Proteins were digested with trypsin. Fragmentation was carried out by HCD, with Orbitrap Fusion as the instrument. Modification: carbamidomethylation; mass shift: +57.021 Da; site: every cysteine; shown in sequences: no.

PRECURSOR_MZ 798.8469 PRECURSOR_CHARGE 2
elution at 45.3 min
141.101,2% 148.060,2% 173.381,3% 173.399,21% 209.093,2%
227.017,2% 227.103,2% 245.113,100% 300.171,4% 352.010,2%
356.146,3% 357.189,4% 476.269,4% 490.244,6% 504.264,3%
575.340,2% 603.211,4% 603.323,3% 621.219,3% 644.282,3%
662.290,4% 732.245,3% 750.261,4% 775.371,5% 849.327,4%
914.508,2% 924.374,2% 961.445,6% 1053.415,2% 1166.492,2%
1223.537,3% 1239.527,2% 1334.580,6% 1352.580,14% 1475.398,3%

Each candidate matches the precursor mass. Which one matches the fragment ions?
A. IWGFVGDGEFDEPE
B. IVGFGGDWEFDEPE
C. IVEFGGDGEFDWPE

The answer is IWGFVGDGEFDEPE, option A. Matched ions (b and y): 10 for A, 5 for B and 6 for C.

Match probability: 0.99
Ions assigned:
148.060,y1
227.103,y2-H2O
245.113,y2
300.171,b2
356.146,y3-H2O
357.189,b3
476.269,a4
490.244,int. WGFV
504.264,b4
603.323,b5
775.371,b7
961.445,b9
1223.537,b11
1334.580,b12-H2O
1352.580,b12